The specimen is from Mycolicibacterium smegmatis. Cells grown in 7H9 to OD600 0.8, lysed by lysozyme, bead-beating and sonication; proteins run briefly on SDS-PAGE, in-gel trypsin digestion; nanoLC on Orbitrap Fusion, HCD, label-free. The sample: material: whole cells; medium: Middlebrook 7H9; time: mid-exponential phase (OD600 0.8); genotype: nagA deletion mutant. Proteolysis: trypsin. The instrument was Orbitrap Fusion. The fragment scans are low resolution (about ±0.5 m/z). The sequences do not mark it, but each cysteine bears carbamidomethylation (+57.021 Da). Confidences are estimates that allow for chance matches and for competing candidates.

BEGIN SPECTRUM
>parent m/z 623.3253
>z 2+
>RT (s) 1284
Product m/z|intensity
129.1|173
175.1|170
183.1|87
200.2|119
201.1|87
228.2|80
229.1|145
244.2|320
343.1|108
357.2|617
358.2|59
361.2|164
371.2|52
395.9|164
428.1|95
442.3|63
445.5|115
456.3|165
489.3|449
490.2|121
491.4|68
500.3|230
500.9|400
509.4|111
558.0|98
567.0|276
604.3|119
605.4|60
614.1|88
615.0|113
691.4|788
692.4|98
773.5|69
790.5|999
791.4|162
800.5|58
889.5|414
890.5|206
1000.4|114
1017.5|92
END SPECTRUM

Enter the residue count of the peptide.
11 residues long.

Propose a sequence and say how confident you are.
* LDQVVSDKGER (almost certain, 99%)

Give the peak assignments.
y1 (175.1), b2 (229.1), b3 (357.2), b3 iso1 (358.2), y3 (361.2), y7^2 (395.9), y8^2 (445.5), b4 (456.3), y4 (489.3), y4 iso1 (490.2), y9-H2O^2 (500.3), y9^2 (509.4), y10-H2O^2 (558.0), y10^2 (567.0), y5 (604.3), y5 iso1 (605.4), y6 (691.4), y6 iso1 (692.4), y7-NH3 (773.5), y7 (790.5), y7 iso1 (791.4), y8 (889.5), y8 iso1 (890.5), y9-NH3 (1000.4), y9 (1017.5)

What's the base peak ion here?
At m/z 790.5 the ion is y7, which denotes the last 7 residues (VSDKGER), charge 1+.

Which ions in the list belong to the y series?
y1, y3, y4, y5, y6, y7, y8, y9 and y10.